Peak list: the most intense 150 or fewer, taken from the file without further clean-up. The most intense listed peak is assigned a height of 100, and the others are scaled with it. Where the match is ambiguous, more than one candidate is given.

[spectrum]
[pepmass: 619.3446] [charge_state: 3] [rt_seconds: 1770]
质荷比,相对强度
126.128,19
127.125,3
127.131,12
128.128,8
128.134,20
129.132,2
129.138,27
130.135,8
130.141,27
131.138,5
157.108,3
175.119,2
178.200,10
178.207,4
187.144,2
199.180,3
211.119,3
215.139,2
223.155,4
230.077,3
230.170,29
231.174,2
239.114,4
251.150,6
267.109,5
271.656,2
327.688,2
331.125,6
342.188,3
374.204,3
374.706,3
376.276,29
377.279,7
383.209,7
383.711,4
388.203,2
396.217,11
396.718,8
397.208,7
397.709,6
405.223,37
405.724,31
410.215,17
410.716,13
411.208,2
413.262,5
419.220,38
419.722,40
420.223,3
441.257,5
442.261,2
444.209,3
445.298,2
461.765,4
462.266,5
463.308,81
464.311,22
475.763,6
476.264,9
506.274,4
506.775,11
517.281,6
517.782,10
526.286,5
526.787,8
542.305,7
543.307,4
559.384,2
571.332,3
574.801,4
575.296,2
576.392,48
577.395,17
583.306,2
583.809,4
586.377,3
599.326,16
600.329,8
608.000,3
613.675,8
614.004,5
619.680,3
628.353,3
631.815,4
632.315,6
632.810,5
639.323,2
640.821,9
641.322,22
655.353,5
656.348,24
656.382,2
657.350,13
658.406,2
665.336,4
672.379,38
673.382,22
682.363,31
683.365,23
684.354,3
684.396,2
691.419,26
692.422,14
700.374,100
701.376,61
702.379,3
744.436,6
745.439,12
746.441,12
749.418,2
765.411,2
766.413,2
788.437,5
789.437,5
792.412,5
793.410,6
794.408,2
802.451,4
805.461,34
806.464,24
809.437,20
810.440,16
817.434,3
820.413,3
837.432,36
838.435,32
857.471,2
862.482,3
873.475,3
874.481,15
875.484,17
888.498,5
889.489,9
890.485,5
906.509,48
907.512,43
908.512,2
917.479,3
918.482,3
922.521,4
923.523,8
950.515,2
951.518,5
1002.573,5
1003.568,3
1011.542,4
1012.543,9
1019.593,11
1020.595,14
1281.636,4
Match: RGQVTGTHLTNDISK(tmt) [99%]
Formula: C75[13C]4H135N24[15N]O26 | Mass error: +0.3 ppm | Matched intensity: 73% | From protein: Sterol-4-alpha-carboxylate 3-dehydrogenase, decarboxylating (Nsdhl, Q9R1J0)
Peaks accounted for: y1+ = 376.276 | y2+ = 463.308 | y3+ = 576.392 | y4+ = 691.419 | y5+ = 805.461 | y6+ = 906.509 | y7+ = 1019.593 | b3+ = 342.188 | b4+ = 441.257 | b5+ = 542.305 | b5++ = 271.656 | b6+ = 599.326 | b7+ = 700.374 | b8+ = 837.432 | b8++ = 419.220 | b9+ = 950.515 | b9++ = 475.763 | b10++ = 526.286 | b11++ = 583.306 | b12++ = 640.821 | y2-H2O+ = 445.298 | y2-H2O++ = 223.155 | y5-NH3+ = 788.437 | y6-H2O+ = 888.498 | y6-NH3+ = 889.489 | y7-NH3+ = 1002.573 | b7-H2O+ = 682.363 | b8-NH3+ = 820.413 | b8-H2O++ = 410.215 | b10-H2O++ = 517.281 | b12-H2O++ = 631.815 | a4+ = 413.262 | a6+ = 571.332 | a7+ = 672.379 | a8+ = 809.437 | a9+ = 922.521 | precursor-NH3+++ = 613.675 | internal-LT-CO = 187.144 | internal-TH-CO = 211.119 | internal-LT = 215.139 | internal-ND = 230.077 | internal-TH = 239.114 | internal-HL = 251.150 | internal-TND = 331.125 | internal-LTND = 444.209 | intact tag = 230.170 | tag reporter = 126.128 | tag reporter = 127.125 | tag reporter = 127.131 | tag reporter = 128.128 | tag reporter = 128.134 | tag reporter = 129.132 | tag reporter = 129.138 | tag reporter = 130.135 | tag reporter = 130.141 | tag reporter = 131.138 | intact tag 13C = 231.174 | y1+ 13C = 377.279 | b8-H2O++ 13C = 410.716 | b8++ 13C = 419.722 | b8++ 13C2 = 420.223 | b4+ 13C = 442.261 | y2+ 13C = 464.311 | b5+ 13C = 543.307 | y3+ 13C = 577.395 | b6+ 13C = 600.329 | a7+ 13C = 673.382 | b7-H2O+ 13C = 683.365 | y4+ 13C = 692.422 | b7+ 13C = 701.376 | b7+ 13C2 = 702.379 | y5+ 13C = 806.464 | a8+ 13C = 810.440 | b8+ 13C = 838.435 | y6-NH3+ 13C = 890.485 | y6+ 13C = 907.512 | y6+ 13C2 = 908.512 | y7-NH3+ 13C = 1003.568 | y7+ 13C = 1020.595

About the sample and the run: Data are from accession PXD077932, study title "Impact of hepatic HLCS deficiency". The sample was obtained from Mus musculus. Digestion enzyme: trypsin. Instrument = Orbitrap Fusion Lumos; fragmentation = HCD.